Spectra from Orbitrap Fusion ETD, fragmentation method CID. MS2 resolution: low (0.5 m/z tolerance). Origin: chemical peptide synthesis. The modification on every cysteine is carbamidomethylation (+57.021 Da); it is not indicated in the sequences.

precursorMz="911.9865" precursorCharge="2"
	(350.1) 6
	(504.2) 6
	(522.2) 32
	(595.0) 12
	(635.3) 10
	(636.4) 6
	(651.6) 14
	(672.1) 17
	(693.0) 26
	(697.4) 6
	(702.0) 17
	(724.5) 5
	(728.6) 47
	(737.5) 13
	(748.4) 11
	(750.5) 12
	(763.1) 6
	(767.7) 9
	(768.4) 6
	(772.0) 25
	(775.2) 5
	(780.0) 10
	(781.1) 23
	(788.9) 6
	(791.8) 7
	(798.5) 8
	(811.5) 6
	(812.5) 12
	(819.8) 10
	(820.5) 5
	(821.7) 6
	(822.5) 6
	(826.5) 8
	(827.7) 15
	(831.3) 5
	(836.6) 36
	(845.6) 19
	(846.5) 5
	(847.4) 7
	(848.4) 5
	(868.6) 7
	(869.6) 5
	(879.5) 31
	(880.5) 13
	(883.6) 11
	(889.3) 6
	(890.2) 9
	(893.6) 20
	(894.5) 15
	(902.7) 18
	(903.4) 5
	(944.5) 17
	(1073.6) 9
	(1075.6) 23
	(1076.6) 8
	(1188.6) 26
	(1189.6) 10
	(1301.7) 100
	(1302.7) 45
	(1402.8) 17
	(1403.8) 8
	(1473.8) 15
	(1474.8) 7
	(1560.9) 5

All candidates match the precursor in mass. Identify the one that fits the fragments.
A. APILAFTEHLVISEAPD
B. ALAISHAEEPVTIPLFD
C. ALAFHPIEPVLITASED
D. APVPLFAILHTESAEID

Chosen: C (ALAFHPIEPVLITASED).

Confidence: 99%
Annotation: 1301.7 b12, 728.6 b14-H2O++, 1302.7 b12 13C, 836.6 b16-H2O++, 522.2 y5 or b5-H2O, 879.5 b8, 1188.6 b11, 1075.6 b10, 781.1 b15++, 845.6 b16++, 944.5 y9, 702.0 b13++ or y13-H2O++, 1402.8 b13, 1473.8 b14, 651.6 b12++, 737.5 b14++, 880.5 b8 13C, 595.0 b11++, 750.5 b7, 748.4 y7, 819.8 y15++, 1189.6 b11 13C, 635.3 y6, 1073.6 y10, 1076.6 b10 13C, 1403.8 b13 13C, 1474.8 b14 13C, 847.4 y8, 504.2 y5-H2O, 350.1 y3, 1560.9 b15